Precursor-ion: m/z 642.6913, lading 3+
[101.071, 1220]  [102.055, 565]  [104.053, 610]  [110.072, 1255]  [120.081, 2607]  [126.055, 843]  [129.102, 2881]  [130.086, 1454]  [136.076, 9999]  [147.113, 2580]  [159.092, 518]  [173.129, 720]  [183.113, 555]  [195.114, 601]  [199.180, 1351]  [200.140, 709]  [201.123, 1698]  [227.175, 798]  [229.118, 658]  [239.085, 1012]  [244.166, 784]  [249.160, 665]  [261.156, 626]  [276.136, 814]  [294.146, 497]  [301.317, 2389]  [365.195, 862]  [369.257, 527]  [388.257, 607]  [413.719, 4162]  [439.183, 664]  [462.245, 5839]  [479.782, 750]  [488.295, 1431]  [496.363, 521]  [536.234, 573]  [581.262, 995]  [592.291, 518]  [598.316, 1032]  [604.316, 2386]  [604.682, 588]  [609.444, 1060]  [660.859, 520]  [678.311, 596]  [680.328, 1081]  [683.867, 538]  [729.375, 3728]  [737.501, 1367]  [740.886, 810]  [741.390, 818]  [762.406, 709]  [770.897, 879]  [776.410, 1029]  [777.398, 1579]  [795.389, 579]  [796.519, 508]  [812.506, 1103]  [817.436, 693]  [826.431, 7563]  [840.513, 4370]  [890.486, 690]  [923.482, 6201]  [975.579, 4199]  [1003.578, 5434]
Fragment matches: 101.07 [Imm-Q], 102.06 [Imm-E], 129.10 [y1-H2O], 130.09 [y1-NH3], 136.08 [Imm-Y], 147.11 [y1], 195.11 [internal-PP], 199.18 [a2], 227.18 [b2], 365.20 [y7++], 369.26 [b6++], 388.26 [y4], 413.72 [y8++], 439.18 [internal-PPED], 462.25 [y9++], 496.36 [b4], 536.23 [internal-PPPED], 609.44 [b5], 729.38 [y7], 737.50 [b6], 826.43 [y8], 840.51 [b7], 890.49 [b16++], 923.48 [y9], 975.58 [a8], 1003.58 [b8]
Proposed peptide: LLRLLQCYPPPEDAAVK
Conf.: very strong, 99%
Formula: C88H144N22O24S
Backbone bonds with an ion: 10 of 16
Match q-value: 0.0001
Taxon: Mus musculus

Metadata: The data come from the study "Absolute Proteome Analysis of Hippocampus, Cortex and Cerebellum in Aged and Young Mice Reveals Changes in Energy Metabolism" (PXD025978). Sampled organism(s): Mus musculus. Recorded for this sample: strain: C57BL/10J; extract: SDS lysate, MED FASP LysC and trypsin digest. The peptides result from digestion with trypsin. Mass spectrometer Q Exactive HF, fragmentation HCD.